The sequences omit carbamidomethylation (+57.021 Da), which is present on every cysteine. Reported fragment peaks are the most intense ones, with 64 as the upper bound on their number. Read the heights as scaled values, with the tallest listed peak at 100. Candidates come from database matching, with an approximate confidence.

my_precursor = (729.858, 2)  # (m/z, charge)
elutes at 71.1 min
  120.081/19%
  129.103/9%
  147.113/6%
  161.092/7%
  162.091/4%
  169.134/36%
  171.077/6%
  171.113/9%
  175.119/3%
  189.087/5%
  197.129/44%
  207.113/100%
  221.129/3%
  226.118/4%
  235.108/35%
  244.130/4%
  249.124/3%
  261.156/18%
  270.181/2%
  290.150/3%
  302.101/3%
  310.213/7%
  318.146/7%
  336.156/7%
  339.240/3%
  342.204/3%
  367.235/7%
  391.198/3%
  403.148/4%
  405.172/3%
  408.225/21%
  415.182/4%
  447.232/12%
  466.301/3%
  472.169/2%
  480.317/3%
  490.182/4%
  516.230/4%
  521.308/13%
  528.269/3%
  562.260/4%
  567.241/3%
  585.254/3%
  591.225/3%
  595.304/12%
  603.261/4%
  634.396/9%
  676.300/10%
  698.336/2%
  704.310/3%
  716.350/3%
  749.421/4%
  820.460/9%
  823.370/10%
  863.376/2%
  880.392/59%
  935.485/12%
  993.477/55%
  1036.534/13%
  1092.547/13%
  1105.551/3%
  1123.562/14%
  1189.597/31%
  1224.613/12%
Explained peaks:
y1: 147.113
y2: 261.156
y3: 408.225
y4: 521.308
y5: 634.396
y6: 749.421
y7: 820.460
y8: 935.485
y9: 1036.534
y10: 1123.562
y11: 1224.613
b2: 235.108
b3: 336.156
y1-H2O: 129.103
y2-NH3: 244.130
y3-NH3: 391.198
y10-H2O: 1105.551
b3-H2O: 318.146
a2: 207.113
TS-CO internal: 161.092
TS-H2O internal: 171.077
TS internal: 189.087
FT-CO internal: 221.129
FT internal: 249.124
DAD internal: 302.101
DLL internal: 342.204
TDAD internal: 403.148
DADL internal: 415.182
imm. F: 120.081
Proposed peptide: SFTSTDADLLFNK
Posterior probability: 99%
PTMs: none
Elemental formula: C65H99N15O23
Calculated mass: 1457.7038 Da
Share of listed intensity explained: 49%
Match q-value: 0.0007
Observed mass: 1457.701 Da
Stretches of unproven order: S1-F2

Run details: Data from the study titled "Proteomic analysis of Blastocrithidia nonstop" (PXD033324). Sample details: organism: Blastocrithidia nonstop; strain: p57; material: cells; extract: tryptic peptides (FASP). The peptides result from digestion with trypsin. Run on LTQ Orbitrap Elite, fragmented with HCD.